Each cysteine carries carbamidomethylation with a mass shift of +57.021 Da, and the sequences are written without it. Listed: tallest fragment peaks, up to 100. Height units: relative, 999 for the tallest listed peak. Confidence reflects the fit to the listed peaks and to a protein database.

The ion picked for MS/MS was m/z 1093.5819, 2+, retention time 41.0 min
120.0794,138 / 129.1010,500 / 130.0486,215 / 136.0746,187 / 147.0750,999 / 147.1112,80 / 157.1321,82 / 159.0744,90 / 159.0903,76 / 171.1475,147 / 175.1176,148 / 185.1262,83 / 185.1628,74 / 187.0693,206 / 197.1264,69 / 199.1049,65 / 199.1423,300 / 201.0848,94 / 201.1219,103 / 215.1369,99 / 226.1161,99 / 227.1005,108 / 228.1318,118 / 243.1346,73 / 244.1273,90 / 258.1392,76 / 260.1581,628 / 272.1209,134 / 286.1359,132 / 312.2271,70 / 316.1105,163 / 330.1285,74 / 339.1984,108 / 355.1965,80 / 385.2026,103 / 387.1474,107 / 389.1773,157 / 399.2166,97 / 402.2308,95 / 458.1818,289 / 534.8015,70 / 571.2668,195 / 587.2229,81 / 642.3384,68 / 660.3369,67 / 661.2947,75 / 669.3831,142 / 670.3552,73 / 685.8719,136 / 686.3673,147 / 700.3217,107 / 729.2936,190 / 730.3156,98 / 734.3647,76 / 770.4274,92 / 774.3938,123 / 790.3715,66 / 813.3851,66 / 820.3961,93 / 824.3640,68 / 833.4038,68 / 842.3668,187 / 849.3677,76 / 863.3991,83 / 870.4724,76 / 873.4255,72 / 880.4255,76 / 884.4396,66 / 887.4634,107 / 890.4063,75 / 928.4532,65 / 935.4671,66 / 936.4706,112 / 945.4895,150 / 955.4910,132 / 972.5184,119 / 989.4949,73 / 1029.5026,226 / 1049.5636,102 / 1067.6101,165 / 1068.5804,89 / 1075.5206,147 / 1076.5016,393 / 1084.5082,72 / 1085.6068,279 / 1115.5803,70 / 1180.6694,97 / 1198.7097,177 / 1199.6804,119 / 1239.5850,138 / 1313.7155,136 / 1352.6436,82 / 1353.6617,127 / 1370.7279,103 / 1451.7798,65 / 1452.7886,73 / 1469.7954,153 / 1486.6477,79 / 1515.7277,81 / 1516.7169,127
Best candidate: VVINKDTTTIIDGVGEEAAIQ - very high
Mods: none; Chemical formula: C94H160N24O35; Calculated mass: 2185.1478 Da; Precursor error: +0.7 ppm; Bond coverage: 13 of 20; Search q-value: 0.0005; Measured neutral mass: 2185.149 Da; Cleavage: one end was not made by the enzyme
Peaks accounted for: 130.0486 (y1-NH3) | 147.0750 (y1) | 171.1475 (a2) | 199.1423 (b2) | 243.1346 (y2-NH3) | 260.1581 (y2) | 272.1209 (int. DGV) | 286.1359 (int. IDG) | 312.2271 (b3) | 316.1105 (int. GEE) | 330.1285 (int. EEA) | 385.2026 (y4-NH3) | 387.1474 (int. GEEA) | 399.2166 (int. IIDG) | 402.2308 (y4) | 534.8015 (b10-NH3++) | 669.3831 (b6) | 685.8719 (b13++) | 686.3673 (b13++ M+1) | 770.4274 (b7) | 873.4255 (y9) | 884.4396 (b17-NH3++) | 955.4910 (b9-NH3) | 972.5184 (b9) | 1067.6101 (b10-H2O) | 1068.5804 (b10-NH3) | 1084.5082 (y11-NH3) | 1085.6068 (b10) | 1180.6694 (b11-H2O) | 1198.7097 (b11) | 1313.7155 (b12) | 1370.7279 (b13) | 1451.7798 (b14-H2O) | 1452.7886 (b14-NH3) | 1469.7954 (b14)

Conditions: The study tests how 312 therapeutic compounds affect the metaproteomes of six ex vivo cultured human gut microbiota, looking at functional redundancy and antimicrobial resistance proteins. This deposit holds two label-free runs from the drug-screen plates. Recorded for this sample: organism: human gut metagenome; material: feces (ex vivo cultured gut microbiota). For digestion, trypsin was used. The measurements used Orbitrap Exploris 480 as the mass spectrometer and HCD for fragmentation.